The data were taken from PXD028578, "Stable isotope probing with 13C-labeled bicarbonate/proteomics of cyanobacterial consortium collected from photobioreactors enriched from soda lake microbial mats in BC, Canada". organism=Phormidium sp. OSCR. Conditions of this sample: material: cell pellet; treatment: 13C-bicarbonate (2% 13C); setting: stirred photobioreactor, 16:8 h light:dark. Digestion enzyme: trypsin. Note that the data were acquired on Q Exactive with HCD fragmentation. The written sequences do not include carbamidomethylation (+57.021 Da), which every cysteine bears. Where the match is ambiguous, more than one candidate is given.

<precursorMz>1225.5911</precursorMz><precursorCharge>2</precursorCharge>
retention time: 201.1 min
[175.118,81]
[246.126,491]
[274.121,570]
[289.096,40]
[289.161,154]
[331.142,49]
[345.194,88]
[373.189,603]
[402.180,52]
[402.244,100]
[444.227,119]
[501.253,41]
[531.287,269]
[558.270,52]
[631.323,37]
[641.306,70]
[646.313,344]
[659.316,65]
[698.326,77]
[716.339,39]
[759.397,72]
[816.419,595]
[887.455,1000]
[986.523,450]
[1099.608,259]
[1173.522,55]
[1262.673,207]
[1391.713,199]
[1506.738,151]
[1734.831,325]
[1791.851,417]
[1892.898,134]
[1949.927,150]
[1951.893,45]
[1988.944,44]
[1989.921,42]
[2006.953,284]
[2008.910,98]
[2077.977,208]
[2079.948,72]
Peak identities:
| m/z | ion |
|---|---|
| 175.118 | y1 +R |
| 289.161 | y2 +N |
| 402.244 | y3 +I |
| 531.287 | y4 +E |
| 646.313 | y5 +D |
| 759.397 | y6 +I |
| 816.419 | y7 +G |
| 887.455 | y8 +A |
| 986.523 | y9 +V |
| 1099.608 | y10 +L |
| 1262.673 | y11 +Y |
| 1391.713 | y12 +E |
| 1506.738 | y13 +D |
| 1734.831 | y15 +PM |
| 1791.851 | y16 +G |
| 1892.898 | y17 +T |
| 1949.927 | y18 +G |
| 2006.953 | y19 +G |
| 2077.977 | y20 +A |
| 274.121 | b2 +CL |
| 373.189 | b3 +V |
| 444.227 | b4 +A |
| 501.253 | b5 +G |
| 558.270 | b6 +G |
| 659.316 | b7 +T |
| 716.339 | b8 +G |
| 1988.944 | y19-H2O |
| 1989.921 | y19-NH3 |
| 641.306 | b7-H2O |
| 698.326 | b8-H2O |
| 246.126 | a2 |
| 345.194 | a3 |
| 631.323 | a7 |
Plausible peptides:
  CLVAGGTGPMDEYLVAGIDEINR [0.99]
Calculated mass: 2449.1617 Da; Precursor mass error: +2.4 ppm; Explained intensity: 95%; Bond coverage: 20 of 22; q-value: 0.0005; Specificity: one end was not made by the enzyme; Stretches of unproven order: C1-L2, P9-M10